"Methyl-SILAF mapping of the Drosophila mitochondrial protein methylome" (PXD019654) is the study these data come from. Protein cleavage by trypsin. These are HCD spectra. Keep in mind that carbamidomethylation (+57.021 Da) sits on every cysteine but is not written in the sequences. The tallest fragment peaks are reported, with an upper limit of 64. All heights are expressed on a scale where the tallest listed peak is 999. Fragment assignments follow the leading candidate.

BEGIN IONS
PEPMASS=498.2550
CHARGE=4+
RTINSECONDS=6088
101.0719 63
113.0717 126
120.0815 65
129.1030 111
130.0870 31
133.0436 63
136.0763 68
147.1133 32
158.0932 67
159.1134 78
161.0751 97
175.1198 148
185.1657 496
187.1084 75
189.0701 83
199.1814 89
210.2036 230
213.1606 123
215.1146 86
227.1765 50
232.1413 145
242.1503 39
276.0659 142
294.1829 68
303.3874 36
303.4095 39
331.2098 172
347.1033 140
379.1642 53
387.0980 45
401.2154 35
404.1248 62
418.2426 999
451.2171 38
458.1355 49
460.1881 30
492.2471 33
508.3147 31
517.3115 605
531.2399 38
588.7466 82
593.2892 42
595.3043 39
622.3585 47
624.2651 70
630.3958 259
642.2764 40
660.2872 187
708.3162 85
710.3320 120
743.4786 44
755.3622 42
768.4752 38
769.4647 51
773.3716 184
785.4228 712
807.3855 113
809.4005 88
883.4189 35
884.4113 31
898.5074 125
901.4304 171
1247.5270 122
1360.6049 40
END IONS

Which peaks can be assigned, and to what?
imm(Q) = 101.0719 | imm(C(cam)) = 133.0436 | y1-17 = 158.0932 | int. VS-28 = 159.1134 | y1 = 175.1198 | int. LV-28 = 185.1657 | int. VS = 187.1084 | int. LL-28 = 199.1814 | int. LV = 213.1606 | y2-17 = 215.1146 | int. LL = 227.1765 | y2 = 232.1413 | int. IQ = 242.1503 | int. CD = 276.0659 | y3 = 331.2098 | int. CDA = 347.1033 | y4-17 = 401.2154 | int. QCD = 404.1248 | y4 = 418.2426 | b8^2 = 451.2171 | int. CDAL = 460.1881 | y5 = 517.3115 | b5 = 531.2399 | b10^2 = 588.7466 | b11^2 = 624.2651 | y6 = 630.3958 | b6-18 = 642.2764 | b6 = 660.2872 | y7 = 743.4786 | b7-18 = 755.3622 | b7 = 773.3716 | b8-18 = 883.4189 | b8-17 = 884.4113 | b8 = 901.4304 | b11 = 1247.5270 | b12 = 1360.6049

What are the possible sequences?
{"SGEKEEIQCDALLVSVGR": 0.99}

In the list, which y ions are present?
y1, y2, y3, y4, y5, y6 and y7.

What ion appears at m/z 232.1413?
The annotation at m/z 232.1413 is y2, which stands for the last 2 residues (GR), charge 1+.